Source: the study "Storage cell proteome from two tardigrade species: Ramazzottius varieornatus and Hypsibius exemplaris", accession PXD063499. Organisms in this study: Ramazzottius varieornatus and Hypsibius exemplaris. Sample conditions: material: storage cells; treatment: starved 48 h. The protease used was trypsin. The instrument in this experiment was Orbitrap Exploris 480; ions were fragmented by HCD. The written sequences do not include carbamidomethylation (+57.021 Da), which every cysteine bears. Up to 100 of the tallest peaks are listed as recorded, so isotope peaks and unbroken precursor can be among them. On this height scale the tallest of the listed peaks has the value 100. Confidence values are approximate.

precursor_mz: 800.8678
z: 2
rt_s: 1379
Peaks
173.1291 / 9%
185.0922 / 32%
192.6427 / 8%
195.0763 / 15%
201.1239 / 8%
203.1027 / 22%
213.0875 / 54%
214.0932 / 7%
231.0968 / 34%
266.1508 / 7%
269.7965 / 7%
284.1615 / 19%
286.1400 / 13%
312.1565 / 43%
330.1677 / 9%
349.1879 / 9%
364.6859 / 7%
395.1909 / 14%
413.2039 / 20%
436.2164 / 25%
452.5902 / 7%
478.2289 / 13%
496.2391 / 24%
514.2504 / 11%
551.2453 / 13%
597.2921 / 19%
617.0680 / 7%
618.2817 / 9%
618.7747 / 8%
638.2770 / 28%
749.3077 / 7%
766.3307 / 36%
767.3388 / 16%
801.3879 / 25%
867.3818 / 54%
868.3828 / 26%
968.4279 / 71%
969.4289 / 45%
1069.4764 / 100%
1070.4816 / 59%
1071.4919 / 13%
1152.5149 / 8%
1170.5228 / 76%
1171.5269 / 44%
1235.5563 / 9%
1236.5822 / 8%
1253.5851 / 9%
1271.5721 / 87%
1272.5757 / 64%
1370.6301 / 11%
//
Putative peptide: ETVTTTTTQSDSSSR (prob. 0.99)
Modified residues: none; Chemical formula: C61H105N19O31; Explained intensity: 80%; Cleavages seen: 11 of 14; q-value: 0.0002; Source protein: peptidylprolyl isomerase (RvY_13580-1, A0A1D1VNC6); Location: 595-609; Species: Ramazzottius varieornatus; Stretches of unproven order: E1-T2, S13-R15
Labelled peaks: 173.13 is TV-CO internal, 201.12 is TV internal, 203.10 is a2, 213.09 is b2-H2O, 214.09 is b2-H2O isotope, 231.10 is b2, 312.16 is b3-H2O, 330.17 is b3, 349.19 is y3, 413.20 is b4-H2O, 436.22 is y4, 514.25 is b5-H2O, 551.25 is y5, 638.28 is y6, 749.31 is y7-NH3, 766.33 is y7, 767.34 is y7 isotope, 867.38 is y8, 868.38 is y8 isotope, 968.43 is y9, 969.43 is y9 isotope, 1069.48 is y10, 1070.48 is y10 isotope, 1071.49 is y10 2nd isotope, 1152.51 is y11-H2O, 1170.52 is y11, 1171.53 is y11 isotope, 1253.59 is y12-H2O, 1271.57 is y12, 1272.58 is y12 isotope, 1370.63 is y13